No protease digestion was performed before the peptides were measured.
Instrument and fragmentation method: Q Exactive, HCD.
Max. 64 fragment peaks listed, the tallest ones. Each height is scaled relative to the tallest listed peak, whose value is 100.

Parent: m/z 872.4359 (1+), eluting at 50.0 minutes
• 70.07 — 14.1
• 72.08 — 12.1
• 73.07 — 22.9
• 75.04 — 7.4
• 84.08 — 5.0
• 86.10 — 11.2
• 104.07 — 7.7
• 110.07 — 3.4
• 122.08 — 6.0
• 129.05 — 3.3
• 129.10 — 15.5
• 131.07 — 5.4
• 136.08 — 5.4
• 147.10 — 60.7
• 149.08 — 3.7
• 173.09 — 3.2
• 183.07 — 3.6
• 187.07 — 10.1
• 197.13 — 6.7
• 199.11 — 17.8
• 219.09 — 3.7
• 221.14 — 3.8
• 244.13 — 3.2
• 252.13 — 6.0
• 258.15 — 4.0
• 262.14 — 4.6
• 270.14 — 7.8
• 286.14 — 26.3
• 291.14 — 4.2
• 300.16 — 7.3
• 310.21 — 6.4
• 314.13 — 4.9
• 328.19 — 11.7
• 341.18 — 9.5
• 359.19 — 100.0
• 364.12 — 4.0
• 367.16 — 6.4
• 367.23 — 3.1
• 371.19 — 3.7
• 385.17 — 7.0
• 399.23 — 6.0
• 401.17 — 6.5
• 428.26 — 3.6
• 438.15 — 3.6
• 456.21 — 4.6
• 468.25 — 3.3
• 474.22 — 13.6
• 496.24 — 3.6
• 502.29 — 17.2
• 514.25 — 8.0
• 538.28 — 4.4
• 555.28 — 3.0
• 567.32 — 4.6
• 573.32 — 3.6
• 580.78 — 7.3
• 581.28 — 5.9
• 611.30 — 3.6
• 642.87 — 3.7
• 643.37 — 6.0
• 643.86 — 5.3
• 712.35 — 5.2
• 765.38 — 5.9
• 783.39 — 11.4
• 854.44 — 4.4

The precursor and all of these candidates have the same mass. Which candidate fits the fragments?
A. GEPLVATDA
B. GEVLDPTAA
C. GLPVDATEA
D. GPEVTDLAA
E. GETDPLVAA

B (GEVLDPTAA). Tally of matched b and y ions: 3 for A, 10 for B, 2 for C, 2 for D and 3 for E.

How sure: 99%
Annotated peaks: 70.07 [imm. P] | 72.08 [imm. V] | 86.10 [imm. L/I] | 173.09 [internal-TA] | 187.07 [b2+] | 199.11 [internal-PT] | 244.13 [y3-H2O+] | 252.13 [internal-PTA-H2O] | 258.15 [a3+] | 262.14 [y3+] | 270.14 [internal-PTA] | 286.14 [b3+] | 314.13 [internal-DPT] | 328.19 [internal-VLD] | 341.18 [y4-H2O+] | 359.19 [y4+] | 385.17 [internal-DPTA] | 399.23 [b4+] | 456.21 [y5-H2O+] | 474.22 [y5+] | 496.24 [b5-H2O+] | 514.25 [b5+] | 611.30 [b6+] | 712.35 [b7+] | 765.38 [b8-H2O+] | 783.39 [b8+]